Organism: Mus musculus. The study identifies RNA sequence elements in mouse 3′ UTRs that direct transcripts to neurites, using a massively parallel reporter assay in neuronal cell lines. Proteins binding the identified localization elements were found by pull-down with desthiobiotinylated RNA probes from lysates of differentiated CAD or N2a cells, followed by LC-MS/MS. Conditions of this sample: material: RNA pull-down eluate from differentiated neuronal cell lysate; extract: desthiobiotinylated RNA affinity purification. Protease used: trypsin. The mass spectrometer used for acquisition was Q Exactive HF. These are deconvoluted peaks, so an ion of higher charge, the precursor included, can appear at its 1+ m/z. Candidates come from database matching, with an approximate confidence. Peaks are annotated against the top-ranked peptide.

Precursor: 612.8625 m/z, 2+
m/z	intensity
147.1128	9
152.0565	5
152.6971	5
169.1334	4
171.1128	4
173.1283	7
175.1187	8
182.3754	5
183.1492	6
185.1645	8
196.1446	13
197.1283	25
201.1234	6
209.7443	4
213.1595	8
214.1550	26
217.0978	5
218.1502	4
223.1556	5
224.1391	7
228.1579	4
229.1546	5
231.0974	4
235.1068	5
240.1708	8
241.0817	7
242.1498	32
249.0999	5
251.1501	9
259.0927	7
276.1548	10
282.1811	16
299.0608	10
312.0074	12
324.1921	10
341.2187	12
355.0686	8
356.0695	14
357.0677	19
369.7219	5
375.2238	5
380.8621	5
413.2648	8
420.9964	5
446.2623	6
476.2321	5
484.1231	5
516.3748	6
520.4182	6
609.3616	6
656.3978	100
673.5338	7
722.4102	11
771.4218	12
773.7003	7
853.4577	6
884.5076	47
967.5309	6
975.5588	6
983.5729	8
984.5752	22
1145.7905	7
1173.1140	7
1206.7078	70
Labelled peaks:
147.1128  y(1)
214.1550  a(2)
224.1391  b(2)-H2O
242.1498  b(2)
276.1548  y(2)
282.1811  internal PLA
324.1921  b(3)-NH3
341.2187  b(3)
375.2238  y(3)
446.2623  y(4)
656.3978  y(6)
771.4218  y(7)
884.5076  y(8)
983.5729  y(9)
Best candidate: QLVLDPLAVEK
Probability correct: 0.99
Chemical formula: C56H97N13O17
Cleavages seen: 8 of 10
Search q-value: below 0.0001
Organism: Mus musculus
Observed mass: 1223.710 Da